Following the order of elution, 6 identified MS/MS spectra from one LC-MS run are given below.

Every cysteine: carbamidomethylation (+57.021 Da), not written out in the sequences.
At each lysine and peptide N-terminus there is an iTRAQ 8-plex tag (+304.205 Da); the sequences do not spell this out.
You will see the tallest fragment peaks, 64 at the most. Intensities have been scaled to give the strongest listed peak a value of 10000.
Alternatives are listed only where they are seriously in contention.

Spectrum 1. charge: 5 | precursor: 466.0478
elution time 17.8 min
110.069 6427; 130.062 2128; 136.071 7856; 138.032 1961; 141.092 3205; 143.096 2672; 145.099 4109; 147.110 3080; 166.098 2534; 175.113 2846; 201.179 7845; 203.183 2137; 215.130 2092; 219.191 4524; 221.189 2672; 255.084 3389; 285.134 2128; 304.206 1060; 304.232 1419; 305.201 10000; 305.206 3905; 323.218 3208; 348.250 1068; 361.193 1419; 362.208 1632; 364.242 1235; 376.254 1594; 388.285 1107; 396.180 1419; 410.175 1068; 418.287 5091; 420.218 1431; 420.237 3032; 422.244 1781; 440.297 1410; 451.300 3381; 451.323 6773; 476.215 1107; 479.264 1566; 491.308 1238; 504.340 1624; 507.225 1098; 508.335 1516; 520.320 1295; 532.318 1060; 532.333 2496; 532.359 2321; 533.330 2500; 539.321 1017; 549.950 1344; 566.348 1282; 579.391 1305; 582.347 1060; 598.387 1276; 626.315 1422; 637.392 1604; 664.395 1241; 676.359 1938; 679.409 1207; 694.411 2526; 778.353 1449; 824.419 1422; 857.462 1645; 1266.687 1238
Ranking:
#1 INFPGGGTHFHYGADK, probability 90%
Peak assignments:
451.323  y1
566.348  y2
637.392  y3
694.411  y4
857.462  y5
824.419  y13^2
549.950  y13^3
679.409  b3
420.237  y5-18^2
504.340  a2
110.069  imm H

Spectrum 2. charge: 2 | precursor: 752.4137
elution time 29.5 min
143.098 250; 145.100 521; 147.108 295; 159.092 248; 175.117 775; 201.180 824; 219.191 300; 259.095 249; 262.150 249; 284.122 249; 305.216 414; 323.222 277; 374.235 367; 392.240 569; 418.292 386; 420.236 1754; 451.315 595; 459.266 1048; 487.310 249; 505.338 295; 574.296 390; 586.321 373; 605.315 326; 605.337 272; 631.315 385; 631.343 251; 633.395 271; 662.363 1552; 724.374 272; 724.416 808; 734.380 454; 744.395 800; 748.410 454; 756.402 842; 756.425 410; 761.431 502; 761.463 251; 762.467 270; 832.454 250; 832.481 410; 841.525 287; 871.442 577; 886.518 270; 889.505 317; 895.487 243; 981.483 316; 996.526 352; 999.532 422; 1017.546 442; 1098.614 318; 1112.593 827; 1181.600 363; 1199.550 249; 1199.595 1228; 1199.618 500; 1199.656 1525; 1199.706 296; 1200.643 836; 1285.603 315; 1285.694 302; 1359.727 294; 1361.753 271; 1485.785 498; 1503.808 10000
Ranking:
#1 SIQDFTFVSR, probability 90%
Peak assignments:
175.117  y1
262.150  y2
756.402  y6
871.442  y7
1112.593  y9
392.240  b1
505.338  b2
633.395  b3
748.410  b4
895.487  b5
996.526  b6
981.483  y8-18
487.310  b2-18
1503.808  p

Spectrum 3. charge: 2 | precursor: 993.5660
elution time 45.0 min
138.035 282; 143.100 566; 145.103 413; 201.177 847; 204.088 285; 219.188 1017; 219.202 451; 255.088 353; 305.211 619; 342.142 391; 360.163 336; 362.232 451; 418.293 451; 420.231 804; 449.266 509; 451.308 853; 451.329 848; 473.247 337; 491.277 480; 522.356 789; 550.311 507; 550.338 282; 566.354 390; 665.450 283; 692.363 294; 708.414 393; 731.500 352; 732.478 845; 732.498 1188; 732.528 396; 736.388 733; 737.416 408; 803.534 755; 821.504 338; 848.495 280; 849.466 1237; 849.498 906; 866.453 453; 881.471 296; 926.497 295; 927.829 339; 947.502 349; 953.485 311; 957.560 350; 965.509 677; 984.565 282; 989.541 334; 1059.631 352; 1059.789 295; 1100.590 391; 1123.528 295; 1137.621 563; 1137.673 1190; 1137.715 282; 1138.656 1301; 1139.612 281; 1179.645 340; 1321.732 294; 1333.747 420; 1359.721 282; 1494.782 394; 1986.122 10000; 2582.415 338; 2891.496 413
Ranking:
#1 GSTWIPIFDVDK, probability 90%
Peak assignments:
566.354  y2
362.232  b1
449.266  b2
550.311  b3
736.388  b4
849.466  b5
1059.631  b7
1321.732  b9
984.565  p-18^2
1986.122  p
305.211  cleaved tag

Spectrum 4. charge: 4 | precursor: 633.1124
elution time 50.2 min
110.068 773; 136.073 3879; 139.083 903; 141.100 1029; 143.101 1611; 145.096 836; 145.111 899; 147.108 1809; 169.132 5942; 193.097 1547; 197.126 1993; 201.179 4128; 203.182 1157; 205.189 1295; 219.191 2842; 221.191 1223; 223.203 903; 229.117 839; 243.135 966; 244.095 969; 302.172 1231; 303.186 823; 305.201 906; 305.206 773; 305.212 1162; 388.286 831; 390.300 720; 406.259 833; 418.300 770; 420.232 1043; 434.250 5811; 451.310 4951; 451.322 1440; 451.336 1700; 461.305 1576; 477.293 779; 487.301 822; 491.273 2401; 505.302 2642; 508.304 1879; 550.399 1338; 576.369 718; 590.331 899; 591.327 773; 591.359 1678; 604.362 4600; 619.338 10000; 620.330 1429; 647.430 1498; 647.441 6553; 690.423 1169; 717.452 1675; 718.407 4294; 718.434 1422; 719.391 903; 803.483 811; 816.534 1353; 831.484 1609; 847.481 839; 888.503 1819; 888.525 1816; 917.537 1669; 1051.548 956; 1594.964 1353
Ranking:
#1 EGQVIGYLDQFGTGLPVK, probability 90%
Peak assignments:
451.322  y1
647.441  y3
434.250  b1
491.273  b2
619.338  b3
718.407  b4
831.484  b5
888.503  b6
406.259  a1
136.073  imm Y
305.212  cleaved tag

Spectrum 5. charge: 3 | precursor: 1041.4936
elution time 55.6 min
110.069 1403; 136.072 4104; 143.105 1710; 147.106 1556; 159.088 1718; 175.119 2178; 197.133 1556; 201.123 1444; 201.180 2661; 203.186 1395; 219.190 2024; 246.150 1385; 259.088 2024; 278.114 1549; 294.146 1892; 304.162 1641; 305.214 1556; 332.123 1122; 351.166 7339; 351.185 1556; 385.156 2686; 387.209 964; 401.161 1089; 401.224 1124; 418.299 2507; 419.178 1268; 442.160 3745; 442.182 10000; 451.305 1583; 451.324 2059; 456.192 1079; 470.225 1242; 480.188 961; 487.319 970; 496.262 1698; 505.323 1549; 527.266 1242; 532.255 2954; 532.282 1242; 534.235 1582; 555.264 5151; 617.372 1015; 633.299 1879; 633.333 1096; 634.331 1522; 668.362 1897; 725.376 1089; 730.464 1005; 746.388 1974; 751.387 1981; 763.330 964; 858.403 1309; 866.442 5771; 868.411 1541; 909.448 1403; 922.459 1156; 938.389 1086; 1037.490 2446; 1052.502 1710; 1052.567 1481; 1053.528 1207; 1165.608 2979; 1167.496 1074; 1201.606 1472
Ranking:
#1 LSMDDWIDSNYNYYEYLTPEMR, probability 90%
Peak assignments:
175.119  y1
532.255  y4
633.299  y5
746.388  y6
909.448  y7
418.299  b1
505.323  b2
751.387  b4
1052.502  b6
1165.608  b7
487.319  b2-18
305.214  cleaved tag

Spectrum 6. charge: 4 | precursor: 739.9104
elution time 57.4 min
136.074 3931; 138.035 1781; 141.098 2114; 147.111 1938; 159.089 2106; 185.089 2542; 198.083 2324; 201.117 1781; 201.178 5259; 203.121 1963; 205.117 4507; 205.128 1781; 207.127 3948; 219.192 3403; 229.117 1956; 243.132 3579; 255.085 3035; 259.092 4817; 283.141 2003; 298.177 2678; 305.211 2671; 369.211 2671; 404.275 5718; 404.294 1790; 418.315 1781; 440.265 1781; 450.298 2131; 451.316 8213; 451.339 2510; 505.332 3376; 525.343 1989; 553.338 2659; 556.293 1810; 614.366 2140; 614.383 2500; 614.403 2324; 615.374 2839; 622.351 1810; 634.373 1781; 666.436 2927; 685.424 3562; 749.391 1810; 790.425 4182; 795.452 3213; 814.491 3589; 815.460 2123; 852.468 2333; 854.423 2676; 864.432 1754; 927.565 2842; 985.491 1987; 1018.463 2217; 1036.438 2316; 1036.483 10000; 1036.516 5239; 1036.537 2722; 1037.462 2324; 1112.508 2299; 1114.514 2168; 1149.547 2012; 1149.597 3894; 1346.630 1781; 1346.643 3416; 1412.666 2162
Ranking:
#1 VTEDDGDIQSLPSLAALIEAYK, probability 90%
Peak assignments:
451.316  y1
614.383  y2
685.424  y3
404.275  b1
505.332  b2
634.373  b3
749.391  b4
864.432  b5
1036.483  b7
1149.547  b8
1018.463  b7-18
1346.643  b10-18
298.177  internal SLP
369.211  internal PSLA
553.338  internal PSLAAL
136.074  imm Y

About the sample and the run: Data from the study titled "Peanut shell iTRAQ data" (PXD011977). Sample organism: Arachis hypogaea. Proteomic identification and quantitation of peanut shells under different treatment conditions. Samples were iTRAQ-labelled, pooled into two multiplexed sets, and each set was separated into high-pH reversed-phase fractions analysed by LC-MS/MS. Sample details: run type: fraction series; material: shell; extract: high-pH reversed-phase peptide fraction; itraq channels: mixed treatment conditions. Cleavage enzyme: trypsin. Spectra from TripleTOF 5600.